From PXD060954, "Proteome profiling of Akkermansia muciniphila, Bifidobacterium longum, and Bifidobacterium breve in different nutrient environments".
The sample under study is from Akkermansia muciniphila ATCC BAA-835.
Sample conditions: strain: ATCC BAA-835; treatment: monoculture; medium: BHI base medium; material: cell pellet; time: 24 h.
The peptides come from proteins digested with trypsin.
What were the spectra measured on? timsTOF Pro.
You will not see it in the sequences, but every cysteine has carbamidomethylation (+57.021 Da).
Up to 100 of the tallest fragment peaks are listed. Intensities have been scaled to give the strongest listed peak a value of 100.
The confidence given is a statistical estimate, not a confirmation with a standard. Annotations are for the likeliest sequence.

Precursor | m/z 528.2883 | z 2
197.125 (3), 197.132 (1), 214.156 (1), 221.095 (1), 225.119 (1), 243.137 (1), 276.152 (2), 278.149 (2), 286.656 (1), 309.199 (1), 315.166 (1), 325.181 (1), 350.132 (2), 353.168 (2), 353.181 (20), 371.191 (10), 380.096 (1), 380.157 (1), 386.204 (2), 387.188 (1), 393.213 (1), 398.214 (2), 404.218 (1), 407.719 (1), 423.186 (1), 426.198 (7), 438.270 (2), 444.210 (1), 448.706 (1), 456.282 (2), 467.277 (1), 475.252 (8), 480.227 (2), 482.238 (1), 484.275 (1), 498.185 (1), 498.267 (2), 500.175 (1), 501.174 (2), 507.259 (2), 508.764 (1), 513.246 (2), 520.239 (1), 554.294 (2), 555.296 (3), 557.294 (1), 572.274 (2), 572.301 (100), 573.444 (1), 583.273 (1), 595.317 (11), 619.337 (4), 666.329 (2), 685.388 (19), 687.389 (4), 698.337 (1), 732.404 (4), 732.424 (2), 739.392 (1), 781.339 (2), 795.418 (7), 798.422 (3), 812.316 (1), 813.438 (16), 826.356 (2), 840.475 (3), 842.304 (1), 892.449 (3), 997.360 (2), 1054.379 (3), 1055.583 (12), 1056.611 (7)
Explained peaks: y2 = 276.152 | y3 = 404.218 | y4 = 475.252 | y5 = 572.301 | y5++ = 286.656 | y6 = 685.388 | y7 = 813.438 | b2 = 243.137 | b3 = 371.191 | b4 = 484.275 | y3-H2O = 386.204 | y3-NH3 = 387.188 | y5-H2O = 554.294 | y7-H2O++ = 398.214 | b3-H2O = 353.181 | b8-NH3 = 892.449 | a4 = 456.282 | internal PAQE = 426.198
Possible identities: {"ELQIPAQEK": "99%"}
Modified residues: none; Chemical formula: C46H78N12O16; Bonds covered: 6 of 8; From protein: Branched-chain-amino-acid aminotransferase (ilvE, B2UQ25); Position in protein: 220-228; Order taken from the database: E1-L2, E8-K9